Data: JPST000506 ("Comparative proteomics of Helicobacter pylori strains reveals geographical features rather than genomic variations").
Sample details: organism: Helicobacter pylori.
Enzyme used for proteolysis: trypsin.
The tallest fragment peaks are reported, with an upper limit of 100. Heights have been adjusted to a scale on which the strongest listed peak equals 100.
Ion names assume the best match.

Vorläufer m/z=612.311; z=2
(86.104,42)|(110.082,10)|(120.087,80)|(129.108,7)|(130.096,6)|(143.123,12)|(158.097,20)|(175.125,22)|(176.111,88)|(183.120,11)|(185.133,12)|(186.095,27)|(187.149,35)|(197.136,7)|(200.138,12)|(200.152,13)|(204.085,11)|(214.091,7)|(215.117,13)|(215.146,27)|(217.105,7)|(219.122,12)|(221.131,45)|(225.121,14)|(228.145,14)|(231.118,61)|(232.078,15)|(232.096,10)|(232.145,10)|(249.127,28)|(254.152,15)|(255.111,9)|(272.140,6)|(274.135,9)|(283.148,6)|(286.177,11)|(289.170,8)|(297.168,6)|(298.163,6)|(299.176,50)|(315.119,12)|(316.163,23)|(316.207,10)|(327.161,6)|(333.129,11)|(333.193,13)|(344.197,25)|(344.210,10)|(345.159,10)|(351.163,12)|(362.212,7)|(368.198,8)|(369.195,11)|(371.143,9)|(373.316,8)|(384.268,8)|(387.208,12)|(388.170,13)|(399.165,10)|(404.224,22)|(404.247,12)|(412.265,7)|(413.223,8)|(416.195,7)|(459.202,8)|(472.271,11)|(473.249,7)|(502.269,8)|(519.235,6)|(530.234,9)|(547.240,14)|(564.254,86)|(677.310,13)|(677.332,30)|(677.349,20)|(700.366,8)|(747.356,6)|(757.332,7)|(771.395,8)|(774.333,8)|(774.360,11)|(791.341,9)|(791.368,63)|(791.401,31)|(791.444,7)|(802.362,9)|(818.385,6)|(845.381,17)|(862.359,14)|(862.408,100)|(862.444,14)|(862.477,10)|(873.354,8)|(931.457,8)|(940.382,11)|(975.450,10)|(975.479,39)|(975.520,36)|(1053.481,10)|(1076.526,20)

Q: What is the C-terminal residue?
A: Arginine (R).

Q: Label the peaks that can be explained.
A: 175.13 y(1), 232.15 y(2), 333.19 y(3), 404.22 y(4), 564.25 y(5), 677.33 y(6), 791.37 y(7), 862.41 y(8), 975.52 y(9), 1076.53 y(10), 249.13 b(2), 362.21 b(3), 158.10 y(1)-NH3, 215.12 y(2)-NH3, 316.16 y(3)-NH3, 387.21 y(4)-NH3, 547.24 y(5)-NH3, 774.36 y(7)-NH3, 845.38 y(8)-NH3, 231.12 b(2)-H2O, 344.20 b(3)-H2O, 802.36 b(7)-H2O, 975.45 b(9)-NH3, 221.13 a(2), 286.18 TLA internal, 299.18 LAN internal, 315.12 C[Carbamidomethyl]AT-H2O internal, 333.13 C[Carbamidomethyl]AT internal, 345.16 LC[Carbamidomethyl]A internal, 388.17 NLC[Carbamidomethyl] internal, 459.20 ANLC[Carbamidomethyl] internal

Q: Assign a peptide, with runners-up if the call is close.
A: FTLANLC[Carbamidomethyl]ATGR (prob. 0.99)

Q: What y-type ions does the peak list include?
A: y1, y2, y3, y4, y5, y6, y7, y8, y9 and y10.

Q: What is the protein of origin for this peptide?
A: Valine--tRNA ligase (valS, P56000, Helicobacter pylori), residues 558 to 568.